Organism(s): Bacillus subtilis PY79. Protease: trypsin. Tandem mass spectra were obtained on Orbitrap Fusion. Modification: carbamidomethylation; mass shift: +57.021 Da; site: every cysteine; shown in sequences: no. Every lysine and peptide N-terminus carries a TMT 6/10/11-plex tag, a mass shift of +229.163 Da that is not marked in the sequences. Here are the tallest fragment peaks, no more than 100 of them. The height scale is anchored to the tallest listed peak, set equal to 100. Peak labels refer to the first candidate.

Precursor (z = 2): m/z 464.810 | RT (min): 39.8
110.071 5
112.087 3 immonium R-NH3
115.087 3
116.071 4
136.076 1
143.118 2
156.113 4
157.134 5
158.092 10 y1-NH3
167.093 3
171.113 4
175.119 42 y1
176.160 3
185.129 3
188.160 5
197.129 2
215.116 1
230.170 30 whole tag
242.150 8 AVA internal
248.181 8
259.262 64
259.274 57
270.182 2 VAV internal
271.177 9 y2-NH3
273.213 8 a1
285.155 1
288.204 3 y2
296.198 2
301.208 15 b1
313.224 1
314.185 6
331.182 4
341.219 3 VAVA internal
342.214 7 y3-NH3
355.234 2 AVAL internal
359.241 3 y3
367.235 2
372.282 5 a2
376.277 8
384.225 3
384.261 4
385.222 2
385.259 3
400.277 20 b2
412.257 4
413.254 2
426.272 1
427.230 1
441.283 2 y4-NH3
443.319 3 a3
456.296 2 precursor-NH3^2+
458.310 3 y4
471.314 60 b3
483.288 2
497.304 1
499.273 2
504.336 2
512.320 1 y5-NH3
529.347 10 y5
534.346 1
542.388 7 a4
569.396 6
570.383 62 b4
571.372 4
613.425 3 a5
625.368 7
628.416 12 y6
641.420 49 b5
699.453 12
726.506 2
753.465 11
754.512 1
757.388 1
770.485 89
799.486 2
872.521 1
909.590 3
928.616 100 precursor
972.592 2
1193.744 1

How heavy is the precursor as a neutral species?
927.605 Da, found by subtracting 1.00728 from the m/z and multiplying the difference by 2.

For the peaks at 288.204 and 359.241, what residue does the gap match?
The two peaks differ by 71.037; this matches alanine (A), residue mass 71.037.

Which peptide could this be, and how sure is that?
AVAVALR
Assignment confidence: 0.99
Other candidates: none in contention